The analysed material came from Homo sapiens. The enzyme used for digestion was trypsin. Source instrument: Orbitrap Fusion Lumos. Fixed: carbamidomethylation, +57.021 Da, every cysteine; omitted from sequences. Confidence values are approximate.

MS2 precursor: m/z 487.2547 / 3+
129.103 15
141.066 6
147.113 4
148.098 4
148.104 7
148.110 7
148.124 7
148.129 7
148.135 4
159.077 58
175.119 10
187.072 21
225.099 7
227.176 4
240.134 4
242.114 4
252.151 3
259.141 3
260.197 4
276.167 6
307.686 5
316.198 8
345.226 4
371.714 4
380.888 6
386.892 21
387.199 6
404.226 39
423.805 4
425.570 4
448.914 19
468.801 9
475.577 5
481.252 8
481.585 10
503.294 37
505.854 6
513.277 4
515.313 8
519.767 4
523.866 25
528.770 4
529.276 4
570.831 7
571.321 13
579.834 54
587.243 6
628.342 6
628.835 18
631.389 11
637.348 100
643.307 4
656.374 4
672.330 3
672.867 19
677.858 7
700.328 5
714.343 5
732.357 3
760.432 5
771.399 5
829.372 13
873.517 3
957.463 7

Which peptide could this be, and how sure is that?
DADERIEKVQTR
Reliability: 0.99

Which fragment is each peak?
  637.348 y10 2+
  159.077 a2
  579.834 y9 2+
  404.226 y3
  503.294 y4
  187.072 b2
  386.892 y9 3+
  448.914 y11 3+
  672.867 y11 2+
  628.835 y10-NH3 2+
  571.321 y9-NH3 2+
  829.372 b7
  631.389 y5
  481.585 p-NH3 3+
  175.119 y1
  481.252 p-H2O 3+
  515.313 y8 2+
  316.198 y5 2+
  570.831 y9-H2O 2+
  957.463 b8
  587.243 b5
  628.342 y10-H2O 2+
  387.199 y3-NH3
  276.167 y2
  700.328 b6
  760.432 y6
  307.686 y5-NH3 2+
  529.276 b9 2+ 13C
  528.770 b9 2+
  371.714 y6-H2O 2+
  519.767 b9-H2O 2+
  873.517 y7
  672.330 a6
  252.151 y4 2+
  259.141 y2-NH3